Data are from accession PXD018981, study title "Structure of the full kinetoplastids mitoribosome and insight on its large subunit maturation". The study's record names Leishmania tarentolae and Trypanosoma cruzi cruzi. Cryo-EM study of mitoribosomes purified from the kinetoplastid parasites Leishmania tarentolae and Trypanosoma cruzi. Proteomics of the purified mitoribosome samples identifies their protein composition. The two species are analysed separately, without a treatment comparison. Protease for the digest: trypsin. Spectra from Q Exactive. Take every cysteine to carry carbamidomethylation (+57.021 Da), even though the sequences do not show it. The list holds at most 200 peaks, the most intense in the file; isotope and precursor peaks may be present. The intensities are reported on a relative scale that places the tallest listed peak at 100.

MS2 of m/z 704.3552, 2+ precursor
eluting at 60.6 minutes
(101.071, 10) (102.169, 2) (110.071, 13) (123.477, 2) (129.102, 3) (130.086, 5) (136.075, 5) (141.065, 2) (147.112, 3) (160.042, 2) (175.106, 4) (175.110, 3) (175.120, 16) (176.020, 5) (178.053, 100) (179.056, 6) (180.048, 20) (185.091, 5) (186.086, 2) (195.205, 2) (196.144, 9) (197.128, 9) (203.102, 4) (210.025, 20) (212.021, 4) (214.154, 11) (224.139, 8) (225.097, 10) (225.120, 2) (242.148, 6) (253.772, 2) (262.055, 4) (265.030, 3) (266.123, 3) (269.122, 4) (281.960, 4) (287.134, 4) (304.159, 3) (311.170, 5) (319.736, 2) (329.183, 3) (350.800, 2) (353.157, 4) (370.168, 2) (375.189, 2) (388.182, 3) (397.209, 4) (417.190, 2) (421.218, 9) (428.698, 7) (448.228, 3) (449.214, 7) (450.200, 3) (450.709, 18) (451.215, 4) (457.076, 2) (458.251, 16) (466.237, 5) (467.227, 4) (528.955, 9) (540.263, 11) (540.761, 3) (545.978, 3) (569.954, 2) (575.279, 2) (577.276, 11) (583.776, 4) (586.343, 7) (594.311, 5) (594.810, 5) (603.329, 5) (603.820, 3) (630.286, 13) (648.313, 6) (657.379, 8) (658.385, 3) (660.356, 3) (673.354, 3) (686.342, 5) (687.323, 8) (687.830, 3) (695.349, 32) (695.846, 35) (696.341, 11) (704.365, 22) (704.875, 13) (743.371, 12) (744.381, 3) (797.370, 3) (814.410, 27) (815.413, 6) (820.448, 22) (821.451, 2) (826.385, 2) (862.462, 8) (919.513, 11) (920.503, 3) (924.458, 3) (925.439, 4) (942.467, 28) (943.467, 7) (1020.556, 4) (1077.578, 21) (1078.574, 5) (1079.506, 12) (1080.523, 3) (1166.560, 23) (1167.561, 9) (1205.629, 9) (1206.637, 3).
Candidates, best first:
* QLSHQALYYER - 99%
Elemental formula: C63H94N18O19 | Theoretical neutral mass: 1406.6943 Da | Mass error: +1.1 ppm | Precursor neutral mass: 1406.696 Da | Order taken from the database: Q1-L2
Fragment matches: a1 = 101.07; imm(H) = 110.07; imm(Y) = 136.08; y1 = 175.12; a2 = 214.15; b2-18 = 224.14; int(SH) = 225.10; b2-17 = 225.12; b2 = 242.15; int(HQ) = 266.12; y2-17 = 287.13; y2 = 304.16; b3-18 = 311.17; b3 = 329.18; int(SHQ) = 353.16; b4-18 = 448.23; b4-17 = 449.21; y3-17 = 450.20; b4 = 466.24; y3 = 467.23; y8^2 = 540.26; y8^2 M+1 = 540.76; y9-17^2 = 575.28; b5-17 = 577.28; y9^2 = 583.78; y4 = 630.29; b6-17 = 648.31; p-18^2 = 695.35; p-17^2 = 695.85; p-17^2 M+1 = 696.34; y5 = 743.37; y5 M+1 = 744.38; y6-17 = 797.37; y6 = 814.41; y6 M+1 = 815.41; b8-17 = 924.46; y7-17 = 925.44; y7 = 942.47; y7 M+1 = 943.47; y8 = 1079.51; y9 = 1166.56; y9 M+1 = 1167.56